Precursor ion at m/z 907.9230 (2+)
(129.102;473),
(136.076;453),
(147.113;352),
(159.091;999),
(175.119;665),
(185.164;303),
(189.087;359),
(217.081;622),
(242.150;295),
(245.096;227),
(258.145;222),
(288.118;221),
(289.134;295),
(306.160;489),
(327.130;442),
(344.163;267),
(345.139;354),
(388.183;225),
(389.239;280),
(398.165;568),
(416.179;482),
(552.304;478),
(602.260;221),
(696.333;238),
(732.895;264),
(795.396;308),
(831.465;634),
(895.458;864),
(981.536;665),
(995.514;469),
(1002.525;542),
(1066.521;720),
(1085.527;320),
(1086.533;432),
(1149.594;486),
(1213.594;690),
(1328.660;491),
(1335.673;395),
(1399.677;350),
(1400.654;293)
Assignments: 147.113 (y1), 389.239 (y3), 552.304 (y4), 895.458 (y7), 1066.521 (y9), 1213.594 (y10), 1399.677 (y11), 217.081 (b2), 288.118 (b3), 345.139 (b4), 416.179 (b5), 602.260 (b6), 129.102 (y1-H2O), 258.145 (y2-H2O), 831.465 (y7-CH4SO), 1002.525 (y9-CH4SO), 1149.594 (y10-CH4SO), 1335.673 (y11-CH4SO), 327.130 (b4-H2O), 398.165 (b5-H2O), 189.087 (a2), 388.183 (a5), 245.096 (int PM[Oxidation]), 344.163 (int PM[Oxidation]V), 136.076 (immonium Y), 159.091 (immonium W)
Peptide call: SEAGAWFGNPM[Oxidation]VYLEK (99%)
Molecular formula: C83H119N19O25S | Monoisotopic mass: 1813.8345 Da | Bond coverage: 10 of 15 | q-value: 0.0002 | Order taken from the database: S1-E2, G8-N9, P10-V12, L14-E15

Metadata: Peptides were produced with trypsin as the protease. Spectra from Q Exactive.